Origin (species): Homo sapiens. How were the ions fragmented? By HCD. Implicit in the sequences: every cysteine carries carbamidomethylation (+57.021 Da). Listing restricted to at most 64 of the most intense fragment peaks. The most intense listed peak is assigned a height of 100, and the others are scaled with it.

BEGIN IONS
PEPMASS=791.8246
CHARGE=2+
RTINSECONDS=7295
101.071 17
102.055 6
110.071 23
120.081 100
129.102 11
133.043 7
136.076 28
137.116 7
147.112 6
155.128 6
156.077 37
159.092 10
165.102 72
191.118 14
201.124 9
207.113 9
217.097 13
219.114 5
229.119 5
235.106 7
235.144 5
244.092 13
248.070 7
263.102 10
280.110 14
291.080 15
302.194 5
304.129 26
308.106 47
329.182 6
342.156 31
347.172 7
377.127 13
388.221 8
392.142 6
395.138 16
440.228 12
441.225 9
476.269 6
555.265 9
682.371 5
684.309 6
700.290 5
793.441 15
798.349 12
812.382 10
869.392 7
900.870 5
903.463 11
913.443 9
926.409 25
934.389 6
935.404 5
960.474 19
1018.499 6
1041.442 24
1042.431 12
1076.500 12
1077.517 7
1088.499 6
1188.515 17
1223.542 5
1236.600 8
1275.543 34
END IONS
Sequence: FCSFDGANENVWH, probability 0.99
Intensity explained: 55%
Backbone bonds with an ion: 11 of 12
Measured neutral mass: 1581.635 Da
Peaks accounted for:
  156.077 y1 +H
  342.156 y2 +W
  441.225 y3 +V
  555.265 y4 +N
  684.309 y5 +E
  798.349 y6 +N
  869.392 y7 +A
  926.409 y8 +G
  1041.442 y9 +D
  1188.515 y10 +F
  1275.543 y11 +S
  308.106 b2 +FC
  395.138 b3 +S
  377.127 b3-H2O
  280.110 a2
  207.113 int(SF-CO)
  217.097 int(SF-H2O)
  235.106 int(SF)
  244.092 int(NE)
  248.070 int(CS)
  263.102 int(FD)
  102.055 imm. E
  110.071 imm. H
  120.081 imm. F
  133.043 imm. C(cam)
  159.092 imm. W